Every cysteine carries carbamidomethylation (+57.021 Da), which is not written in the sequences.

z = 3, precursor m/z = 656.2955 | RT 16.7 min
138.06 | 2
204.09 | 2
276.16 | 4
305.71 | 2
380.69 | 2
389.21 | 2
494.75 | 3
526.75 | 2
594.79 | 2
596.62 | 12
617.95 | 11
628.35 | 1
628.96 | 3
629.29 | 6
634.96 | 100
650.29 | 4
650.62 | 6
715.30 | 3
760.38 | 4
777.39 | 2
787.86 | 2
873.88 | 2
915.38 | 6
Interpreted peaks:
mz,ion
276.16,y4^2
777.39,y6
389.21,y6^2
526.75,y8^2
617.95,y15^3
715.30,b6
915.38,b8
760.38,y6-NH3
380.69,y6-NH3^2
494.75,y8-CH4SO^2
634.96,prec-CH4SO^3
650.29,prec-H2O^3
650.62,prec-NH3^3
Peptide: DGREQEAEQM[+15.9949]PEYRGR
Confidence in the match: highly likely, 90%
Mods: oxidation on M10
Formula: C78H123N27O31S
Monoisotopic mass: 1965.8599 Da
Precursor mass error: +2.4 ppm
Explained intensity: 81%
Bond coverage: 5 of 15
Protein: Butyrophilin subfamily 1 member A1 (BTN1A1, Q13410)
Residues: 79-94
Species: Homo sapiens
Precursor neutral mass: 1965.865 Da

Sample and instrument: Species of origin: Homo sapiens. Breast milk peptide extracts analysed by HPLC-high resolution MS/MS on a Q Exactive instrument; peptides matched to bovine milk proteins. Sample conditions: material: breast milk. Proteins were subjected to digestion with trypsin. Dissociation method: HCD.